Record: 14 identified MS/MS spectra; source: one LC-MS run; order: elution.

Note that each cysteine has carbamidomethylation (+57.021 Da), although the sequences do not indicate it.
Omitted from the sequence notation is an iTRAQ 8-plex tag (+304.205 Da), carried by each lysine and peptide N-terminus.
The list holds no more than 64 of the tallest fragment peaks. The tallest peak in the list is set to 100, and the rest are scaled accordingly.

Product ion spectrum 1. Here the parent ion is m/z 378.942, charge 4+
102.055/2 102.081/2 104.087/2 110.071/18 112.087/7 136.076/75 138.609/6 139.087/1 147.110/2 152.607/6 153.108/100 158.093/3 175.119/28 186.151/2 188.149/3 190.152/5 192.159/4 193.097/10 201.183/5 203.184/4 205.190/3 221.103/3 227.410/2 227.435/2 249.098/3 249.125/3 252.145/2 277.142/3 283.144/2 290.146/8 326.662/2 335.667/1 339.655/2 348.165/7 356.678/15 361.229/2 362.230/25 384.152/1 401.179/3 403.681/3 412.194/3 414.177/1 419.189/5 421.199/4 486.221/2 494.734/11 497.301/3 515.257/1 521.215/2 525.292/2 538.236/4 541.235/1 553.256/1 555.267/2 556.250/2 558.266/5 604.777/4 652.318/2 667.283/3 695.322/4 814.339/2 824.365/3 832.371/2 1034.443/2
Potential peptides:
1. GYFEHREDR - very high, 99%
Cleavages seen: 6 of 8; Protein match: Heteroous nuclear ribonucleoprotein U like 1 (HNRNPUL1, A0A452EQB5)
Marked peaks:
m/z 102.055: E immonium
m/z 110.071: H immonium
m/z 112.087: R-NH3 immonium
m/z 136.076: Y immonium
m/z 158.093: y1-NH3
m/z 175.119: y1
m/z 290.146: y2
m/z 348.165: y5-NH3^2
m/z 356.678: y5^2
m/z 401.179: y3-H2O
m/z 412.194: y6-H2O^2
m/z 414.177: internal-FEH
m/z 419.189: y3
m/z 421.199: y6^2
m/z 486.221: y7-NH3^2
m/z 494.734: y7^2
m/z 497.301: a2
m/z 525.292: b2
m/z 538.236: internal-HRED
m/z 558.266: y4-NH3
m/z 695.322: y5-NH3
m/z 824.365: y6-NH3

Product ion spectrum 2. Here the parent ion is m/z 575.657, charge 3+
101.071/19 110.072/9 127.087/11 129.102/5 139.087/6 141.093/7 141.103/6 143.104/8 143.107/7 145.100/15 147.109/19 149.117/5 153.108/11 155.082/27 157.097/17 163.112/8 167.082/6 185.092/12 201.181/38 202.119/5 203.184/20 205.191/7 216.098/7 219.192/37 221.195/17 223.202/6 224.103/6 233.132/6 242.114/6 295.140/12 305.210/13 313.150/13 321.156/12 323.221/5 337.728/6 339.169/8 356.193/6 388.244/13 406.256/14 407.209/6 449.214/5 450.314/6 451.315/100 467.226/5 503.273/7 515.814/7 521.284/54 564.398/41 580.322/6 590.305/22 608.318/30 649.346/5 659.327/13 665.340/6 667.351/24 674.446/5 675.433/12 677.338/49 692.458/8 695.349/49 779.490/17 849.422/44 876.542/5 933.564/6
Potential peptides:
1. TDSSPGPSQIK - very high, 99%
Cleavages seen: 10 of 10
Marked peaks:
m/z 101.071: Q immonium
m/z 127.087: internal-PG-CO
m/z 155.082: internal-PG
m/z 157.097: internal-SP-CO
m/z 167.082: internal-SP-H2O
m/z 185.092: internal-SP
m/z 216.098: internal-SQ
m/z 224.103: internal-SPG-H2O
m/z 242.114: internal-SPG
m/z 295.140: internal-PSQ-H2O
m/z 305.210: tag ion
m/z 313.150: internal-PSQ
m/z 406.256: b1
m/z 451.315: y1
m/z 467.226: internal-PGPSQ
m/z 503.273: b2-H2O
m/z 515.814: y7^2
m/z 521.284: b2
m/z 564.398: y2
m/z 580.322: a3
m/z 590.305: b3-H2O
m/z 608.318: b3
m/z 667.351: a4
m/z 674.446: y3-H2O
m/z 675.433: y3-NH3
m/z 677.338: b4-H2O
m/z 692.458: y3
m/z 695.349: b4
m/z 779.490: y4
m/z 849.422: b6
m/z 876.542: y5
m/z 933.564: y6

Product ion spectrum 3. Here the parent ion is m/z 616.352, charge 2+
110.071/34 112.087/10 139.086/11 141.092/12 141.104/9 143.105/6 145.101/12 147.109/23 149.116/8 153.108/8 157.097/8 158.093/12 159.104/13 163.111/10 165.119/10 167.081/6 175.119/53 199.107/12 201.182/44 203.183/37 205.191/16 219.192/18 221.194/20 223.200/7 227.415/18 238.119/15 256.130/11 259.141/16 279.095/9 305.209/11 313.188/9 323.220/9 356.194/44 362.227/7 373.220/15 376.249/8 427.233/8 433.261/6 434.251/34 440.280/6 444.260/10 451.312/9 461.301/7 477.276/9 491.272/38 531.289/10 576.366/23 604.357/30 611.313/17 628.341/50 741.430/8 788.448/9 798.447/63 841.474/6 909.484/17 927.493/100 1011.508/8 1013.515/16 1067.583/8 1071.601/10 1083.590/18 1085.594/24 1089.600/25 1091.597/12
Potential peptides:
1. EGLPSAPTR - very high, 99%
Cleavages seen: 7 of 8
Marked peaks:
m/z 112.087: R-NH3 immonium
m/z 158.093: y1-NH3
m/z 175.119: y1
m/z 238.119: internal-PSA-H2O
m/z 256.130: internal-PSA
m/z 259.141: y2-NH3
m/z 356.194: y3-NH3
m/z 373.220: y3
m/z 427.233: y4-NH3
m/z 434.251: b1
m/z 444.260: y4
m/z 491.272: b2
m/z 531.289: y5
m/z 576.366: a3
m/z 604.357: b3
m/z 611.313: y6-NH3
m/z 628.341: y6
m/z 741.430: y7
m/z 788.448: b5
m/z 798.447: y8
m/z 841.474: b6-H2O

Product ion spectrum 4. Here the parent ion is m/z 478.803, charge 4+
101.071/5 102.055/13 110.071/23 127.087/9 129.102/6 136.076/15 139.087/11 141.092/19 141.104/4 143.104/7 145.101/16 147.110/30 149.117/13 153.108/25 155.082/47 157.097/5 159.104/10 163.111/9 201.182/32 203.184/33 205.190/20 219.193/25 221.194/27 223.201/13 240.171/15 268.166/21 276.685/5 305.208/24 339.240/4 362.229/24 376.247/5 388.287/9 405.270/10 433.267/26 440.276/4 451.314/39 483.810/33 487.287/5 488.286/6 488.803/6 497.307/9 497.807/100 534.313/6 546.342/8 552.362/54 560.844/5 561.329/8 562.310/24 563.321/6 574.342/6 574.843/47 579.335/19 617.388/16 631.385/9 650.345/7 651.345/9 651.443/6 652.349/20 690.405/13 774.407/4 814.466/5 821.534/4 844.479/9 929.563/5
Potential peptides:
1. GAEKPGLVTK - very high, 99%
Cleavages seen: 9 of 9
Marked peaks:
m/z 102.055: E immonium
m/z 268.166: internal-PGL
m/z 276.685: y2^2
m/z 305.208: tag ion
m/z 362.229: b1
m/z 405.270: a2
m/z 433.267: b2
m/z 451.314: y1
m/z 488.803: b4-H2O^2
m/z 497.807: b4^2
m/z 534.313: a3
m/z 552.362: y2
m/z 562.310: b3
m/z 574.843: b6^2
m/z 631.385: b7^2
m/z 821.534: y5

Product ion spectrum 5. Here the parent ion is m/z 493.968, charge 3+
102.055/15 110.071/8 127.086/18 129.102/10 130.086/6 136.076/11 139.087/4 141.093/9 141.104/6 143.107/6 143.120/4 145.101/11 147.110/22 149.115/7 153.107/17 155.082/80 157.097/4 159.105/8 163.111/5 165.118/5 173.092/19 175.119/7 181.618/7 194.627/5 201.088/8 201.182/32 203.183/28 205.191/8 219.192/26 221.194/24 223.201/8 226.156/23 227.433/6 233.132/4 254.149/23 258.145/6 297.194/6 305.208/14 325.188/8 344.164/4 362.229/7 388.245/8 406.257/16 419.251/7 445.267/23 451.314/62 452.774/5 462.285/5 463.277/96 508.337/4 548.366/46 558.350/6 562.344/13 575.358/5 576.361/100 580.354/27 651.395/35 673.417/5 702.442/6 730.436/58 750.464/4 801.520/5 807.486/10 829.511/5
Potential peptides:
1. TGLPGVAEK - very high, 99%
Cleavages seen: 8 of 8; Protein match: Exosome complex component RRP46 (EXOSC5, A0A8C2Y3J7)
Marked peaks:
m/z 102.055: E immonium
m/z 127.086: internal-PG-CO
m/z 129.102: internal-GV-CO
m/z 155.082: internal-PG
m/z 157.097: internal-GV
m/z 173.092: internal-AE-CO
m/z 201.088: internal-AE
m/z 254.149: internal-PGV
m/z 325.188: internal-GLPG
m/z 406.257: b1
m/z 445.267: b2-H2O
m/z 451.314: y1
m/z 452.774: y6^2
m/z 463.277: b2
m/z 548.366: a3
m/z 558.350: b3-H2O
m/z 562.344: y2-H2O
m/z 576.361: b3
m/z 580.354: y2
m/z 651.395: y3
m/z 673.417: b4
m/z 702.442: a5
m/z 730.436: b5
m/z 750.464: y4
m/z 807.486: y5
m/z 829.511: b6

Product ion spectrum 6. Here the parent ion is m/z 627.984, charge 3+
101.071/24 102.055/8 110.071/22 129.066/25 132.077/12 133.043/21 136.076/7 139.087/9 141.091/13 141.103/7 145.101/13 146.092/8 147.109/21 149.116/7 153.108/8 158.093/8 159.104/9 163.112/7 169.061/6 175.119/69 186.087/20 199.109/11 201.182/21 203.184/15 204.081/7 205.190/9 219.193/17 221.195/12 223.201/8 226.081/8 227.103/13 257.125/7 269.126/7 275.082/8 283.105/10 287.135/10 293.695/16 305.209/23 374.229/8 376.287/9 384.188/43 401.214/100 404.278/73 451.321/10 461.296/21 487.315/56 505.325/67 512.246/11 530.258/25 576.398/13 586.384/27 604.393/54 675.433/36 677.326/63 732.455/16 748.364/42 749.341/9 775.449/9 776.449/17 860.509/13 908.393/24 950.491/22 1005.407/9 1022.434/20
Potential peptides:
1. VTVAGQNCAFEPER - very high, 99%
Cleavages seen: 12 of 13
Marked peaks:
m/z 101.071: Q immonium
m/z 102.055: E immonium
m/z 129.066: internal-AG
m/z 133.043: C(cam) immonium
m/z 158.093: y1-NH3
m/z 175.119: y1
m/z 186.087: internal-GQ
m/z 199.109: internal-EP-CO
m/z 227.103: internal-EP
m/z 257.125: internal-AGQ
m/z 275.082: internal-NC
m/z 287.135: y2-NH3
m/z 376.287: a1
m/z 384.188: y3-NH3
m/z 401.214: y3
m/z 404.278: b1
m/z 487.315: b2-H2O
m/z 505.325: b2
m/z 512.246: y4-H2O
m/z 530.258: y4
m/z 576.398: a3
m/z 586.384: b3-H2O
m/z 604.393: b3
m/z 675.433: b4
m/z 677.326: y5
m/z 732.455: b5
m/z 748.364: y6
m/z 860.509: b6
m/z 908.393: y7
m/z 1005.407: y8-NH3
m/z 1022.434: y8

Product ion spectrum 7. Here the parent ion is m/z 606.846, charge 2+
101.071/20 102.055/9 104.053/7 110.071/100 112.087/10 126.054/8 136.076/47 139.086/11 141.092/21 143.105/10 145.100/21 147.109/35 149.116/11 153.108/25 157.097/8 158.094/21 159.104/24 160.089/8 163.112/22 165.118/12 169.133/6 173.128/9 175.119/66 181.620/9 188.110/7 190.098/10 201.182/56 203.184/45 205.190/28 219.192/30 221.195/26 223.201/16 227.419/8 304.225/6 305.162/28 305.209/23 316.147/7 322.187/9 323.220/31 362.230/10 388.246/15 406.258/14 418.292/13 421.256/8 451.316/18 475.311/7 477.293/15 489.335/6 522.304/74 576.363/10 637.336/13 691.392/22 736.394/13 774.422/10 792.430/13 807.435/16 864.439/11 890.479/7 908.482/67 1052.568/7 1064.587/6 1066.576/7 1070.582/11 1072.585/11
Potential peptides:
1. TAVDTVFR - very high, 99%
Cleavages seen: 7 of 7
Marked peaks:
m/z 112.087: R-NH3 immonium
m/z 158.094: y1-NH3
m/z 175.119: y1
m/z 305.162: y2-NH3
m/z 322.187: y2
m/z 406.258: b1
m/z 421.256: y3
m/z 477.293: b2
m/z 522.304: y4
m/z 576.363: b3
m/z 637.336: y5
m/z 691.392: b4
m/z 736.394: y6
m/z 774.422: b5-H2O
m/z 792.430: b5
m/z 807.435: y7

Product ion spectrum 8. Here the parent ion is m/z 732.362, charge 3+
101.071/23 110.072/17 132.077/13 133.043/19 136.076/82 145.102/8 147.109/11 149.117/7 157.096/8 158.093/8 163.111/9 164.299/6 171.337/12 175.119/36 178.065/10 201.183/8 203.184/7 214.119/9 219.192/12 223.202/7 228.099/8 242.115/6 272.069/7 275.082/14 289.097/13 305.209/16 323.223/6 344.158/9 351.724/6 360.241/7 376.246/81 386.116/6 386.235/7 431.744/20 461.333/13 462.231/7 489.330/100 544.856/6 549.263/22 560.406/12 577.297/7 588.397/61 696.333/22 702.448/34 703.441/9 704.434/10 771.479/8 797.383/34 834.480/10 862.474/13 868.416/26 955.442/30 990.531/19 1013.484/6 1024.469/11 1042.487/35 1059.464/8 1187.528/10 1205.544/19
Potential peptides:
1. ALVNCQYSSATFSTGER - very high, 99%
Cleavages seen: 14 of 16
Marked peaks:
m/z 101.071: Q immonium
m/z 133.043: C(cam) immonium
m/z 136.076: Y immonium
m/z 158.093: y1-NH3
m/z 175.119: y1
m/z 214.119: internal-VN
m/z 275.082: internal-NC
m/z 289.097: internal-CQ
m/z 344.158: y3-NH3
m/z 376.246: b1
m/z 461.333: a2
m/z 462.231: y4
m/z 489.330: b2
m/z 549.263: y5
m/z 560.406: a3
m/z 588.397: b3
m/z 696.333: y6
m/z 702.448: b4
m/z 797.383: y7
m/z 834.480: a5
m/z 862.474: b5
m/z 868.416: y8
m/z 955.442: y9
m/z 990.531: b6
m/z 1024.469: y10-H2O
m/z 1042.487: y10
m/z 1187.528: y11-H2O
m/z 1205.544: y11

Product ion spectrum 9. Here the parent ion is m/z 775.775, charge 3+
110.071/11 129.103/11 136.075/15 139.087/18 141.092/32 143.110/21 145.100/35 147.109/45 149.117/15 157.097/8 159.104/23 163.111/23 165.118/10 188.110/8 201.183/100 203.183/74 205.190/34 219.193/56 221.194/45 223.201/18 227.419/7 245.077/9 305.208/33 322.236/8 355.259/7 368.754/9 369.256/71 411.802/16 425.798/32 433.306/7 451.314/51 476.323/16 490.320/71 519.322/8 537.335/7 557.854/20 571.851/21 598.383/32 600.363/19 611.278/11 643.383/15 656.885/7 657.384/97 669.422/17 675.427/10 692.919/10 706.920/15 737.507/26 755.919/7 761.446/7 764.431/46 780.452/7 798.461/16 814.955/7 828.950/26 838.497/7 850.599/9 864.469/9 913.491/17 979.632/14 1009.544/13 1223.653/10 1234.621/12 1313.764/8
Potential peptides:
1. KLEYGNVDEAFK - very high, 99%
Cleavages seen: 11 of 11
Marked peaks:
m/z 136.075: Y immonium
m/z 245.077: internal-DE
m/z 305.208: tag ion
m/z 369.256: b1^2
m/z 425.798: b2^2
m/z 433.306: y1-H2O
m/z 451.314: y1
m/z 490.320: b3^2
m/z 571.851: b4^2
m/z 598.383: y2
m/z 600.363: b5^2
m/z 657.384: b6^2
m/z 669.422: y3
m/z 706.920: b7^2
m/z 737.507: b1
m/z 755.919: b8-NH3^2
m/z 764.431: b8^2
m/z 780.452: y4-H2O
m/z 798.461: y4
m/z 828.950: b9^2
m/z 850.599: b2
m/z 864.469: b10^2
m/z 913.491: y5
m/z 979.632: b3
m/z 1313.764: b6

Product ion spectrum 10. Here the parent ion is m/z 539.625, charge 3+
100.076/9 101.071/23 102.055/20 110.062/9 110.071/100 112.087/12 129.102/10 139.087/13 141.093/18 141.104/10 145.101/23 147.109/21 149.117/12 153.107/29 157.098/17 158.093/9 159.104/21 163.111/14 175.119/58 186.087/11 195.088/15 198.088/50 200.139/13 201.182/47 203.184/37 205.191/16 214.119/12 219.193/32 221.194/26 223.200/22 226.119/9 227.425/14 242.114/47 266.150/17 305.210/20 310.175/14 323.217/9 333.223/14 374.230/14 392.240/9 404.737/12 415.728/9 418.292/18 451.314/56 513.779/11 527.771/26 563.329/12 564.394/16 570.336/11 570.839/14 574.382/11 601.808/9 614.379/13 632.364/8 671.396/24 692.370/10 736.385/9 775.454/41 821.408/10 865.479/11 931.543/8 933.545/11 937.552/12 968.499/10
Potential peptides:
1. STRFEEFLQR - high, 90%
Cleavages seen: 6 of 9; Protein match: 2-oxoglutarate dehydrogenase complex component E1 (OGDH, A0A8C2QS35)
Marked peaks:
m/z 101.071: Q immonium
m/z 102.055: E immonium
m/z 112.087: R-NH3 immonium
m/z 158.093: y1-NH3
m/z 175.119: y1
m/z 305.210: tag ion
m/z 392.240: b1
m/z 527.771: b6^2
m/z 563.329: y4
m/z 632.364: b3-NH3
m/z 692.370: y5
m/z 821.408: y6
m/z 968.499: y7

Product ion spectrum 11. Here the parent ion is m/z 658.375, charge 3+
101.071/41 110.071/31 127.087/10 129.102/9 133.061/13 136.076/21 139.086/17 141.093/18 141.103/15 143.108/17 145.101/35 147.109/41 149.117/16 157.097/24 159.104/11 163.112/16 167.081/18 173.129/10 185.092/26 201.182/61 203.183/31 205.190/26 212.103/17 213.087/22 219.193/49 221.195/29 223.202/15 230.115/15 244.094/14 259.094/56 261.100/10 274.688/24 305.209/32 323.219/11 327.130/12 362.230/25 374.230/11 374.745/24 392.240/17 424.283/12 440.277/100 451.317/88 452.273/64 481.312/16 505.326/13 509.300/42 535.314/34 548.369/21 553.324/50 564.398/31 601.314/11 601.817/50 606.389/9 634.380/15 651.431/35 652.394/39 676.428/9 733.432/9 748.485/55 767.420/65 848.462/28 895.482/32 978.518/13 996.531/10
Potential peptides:
1. FTVDQTQTPSLK - very high, 99%
Cleavages seen: 10 of 11; Protein match: CLIP-associating protein 1 (CLASP2, A0A452F1H1)
Marked peaks:
m/z 101.071: Q immonium
m/z 305.209: tag ion
m/z 374.745: y4^2
m/z 424.283: a1
m/z 451.317: y1
m/z 452.273: b1
m/z 535.314: b2-H2O
m/z 553.324: b2
m/z 564.398: y2
m/z 634.380: b3-H2O
m/z 651.431: y3
m/z 652.394: b3
m/z 748.485: y4
m/z 767.420: b4
m/z 895.482: b5
m/z 978.518: b6-H2O
m/z 996.531: b6

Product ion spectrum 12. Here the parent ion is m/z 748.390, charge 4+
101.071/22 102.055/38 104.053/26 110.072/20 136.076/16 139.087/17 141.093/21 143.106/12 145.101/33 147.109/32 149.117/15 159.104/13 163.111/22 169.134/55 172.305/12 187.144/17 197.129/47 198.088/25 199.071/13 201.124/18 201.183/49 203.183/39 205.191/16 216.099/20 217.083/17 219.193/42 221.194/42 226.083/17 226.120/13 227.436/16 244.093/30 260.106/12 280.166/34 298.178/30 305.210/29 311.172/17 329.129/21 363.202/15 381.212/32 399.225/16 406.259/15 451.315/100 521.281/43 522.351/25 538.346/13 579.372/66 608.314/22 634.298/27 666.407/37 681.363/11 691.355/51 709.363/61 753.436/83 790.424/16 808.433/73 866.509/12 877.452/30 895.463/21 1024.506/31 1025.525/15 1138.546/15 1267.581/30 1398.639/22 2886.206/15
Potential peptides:
1. TDSTVSENEMQSIPVTTISSGAK - very high, 99%
Cleavages seen: 16 of 22; Protein match: Aminoacyl tRNA synthetase complex interacting multifunctional protein 1 (AIMP1, A0A452F8F4)
Marked peaks:
m/z 101.071: Q immonium
m/z 102.055: E immonium
m/z 104.053: M immonium
m/z 169.134: internal-PV-CO
m/z 197.129: internal-PV
m/z 201.124: internal-TV
m/z 226.083: internal-EN-H2O
m/z 244.093: internal-EN
m/z 260.106: internal-MQ
m/z 305.210: tag ion
m/z 406.259: b1
m/z 451.315: y1
m/z 521.281: b2
m/z 522.351: y2
m/z 579.372: y3
m/z 608.314: b3
m/z 666.407: y4
m/z 681.363: a4
m/z 691.355: b4-H2O
m/z 709.363: b4
m/z 753.436: y5
m/z 790.424: b5-H2O
m/z 808.433: b5
m/z 866.509: y6
m/z 877.452: b6-H2O
m/z 895.463: b6
m/z 1024.506: b7
m/z 1138.546: b8
m/z 1267.581: b9
m/z 1398.639: b10

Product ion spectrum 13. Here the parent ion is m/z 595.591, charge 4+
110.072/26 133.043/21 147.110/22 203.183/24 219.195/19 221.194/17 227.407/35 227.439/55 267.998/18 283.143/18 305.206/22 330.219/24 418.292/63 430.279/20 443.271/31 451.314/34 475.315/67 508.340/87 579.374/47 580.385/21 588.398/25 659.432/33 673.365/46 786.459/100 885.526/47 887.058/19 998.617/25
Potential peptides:
1. LGPVDVLVNCAGTSLAGK - high, 90%
Cleavages seen: 8 of 17
Marked peaks:
m/z 133.043: C(cam) immonium
m/z 418.292: b1
m/z 451.314: y1
m/z 475.315: b2
m/z 508.340: y2
m/z 579.374: y3
m/z 786.459: b5
m/z 885.526: b6
m/z 998.617: b7

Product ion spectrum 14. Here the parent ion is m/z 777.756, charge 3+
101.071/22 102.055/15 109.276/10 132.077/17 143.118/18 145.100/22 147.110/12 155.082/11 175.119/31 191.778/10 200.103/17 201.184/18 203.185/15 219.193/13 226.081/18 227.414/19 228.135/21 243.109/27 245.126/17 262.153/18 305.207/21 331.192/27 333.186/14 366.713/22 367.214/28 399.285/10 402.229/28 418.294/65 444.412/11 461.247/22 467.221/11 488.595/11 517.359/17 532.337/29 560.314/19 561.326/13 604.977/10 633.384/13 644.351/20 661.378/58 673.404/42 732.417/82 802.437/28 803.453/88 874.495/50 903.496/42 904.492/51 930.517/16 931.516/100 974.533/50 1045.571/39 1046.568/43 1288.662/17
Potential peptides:
1. LNEAAAGLNQAATELVQASR - very high, 99%
Cleavages seen: 17 of 19
Marked peaks:
m/z 101.071: Q immonium
m/z 102.055: E immonium
m/z 175.119: y1
m/z 200.103: internal-QA
m/z 228.135: internal-LN
m/z 243.109: internal-NQ
m/z 245.126: y2-NH3
m/z 262.153: y2
m/z 333.186: y3
m/z 418.294: b1
m/z 461.247: y4
m/z 532.337: b2
m/z 560.314: y5
m/z 633.384: a3
m/z 644.351: b3-NH3
m/z 661.378: b3
m/z 673.404: y6
m/z 732.417: b4
m/z 802.437: y7
m/z 803.453: b5
m/z 874.495: b6
m/z 903.496: y8
m/z 931.516: b7
m/z 974.533: y9
m/z 1045.571: y10
m/z 1046.568: y10 M+1

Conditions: Species: Capra hircus. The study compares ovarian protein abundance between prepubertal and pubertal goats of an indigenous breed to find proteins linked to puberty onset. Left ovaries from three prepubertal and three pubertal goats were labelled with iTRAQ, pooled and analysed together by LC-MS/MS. Proteins were proteolysed with trypsin. MS/MS acquired on Q Exactive HF.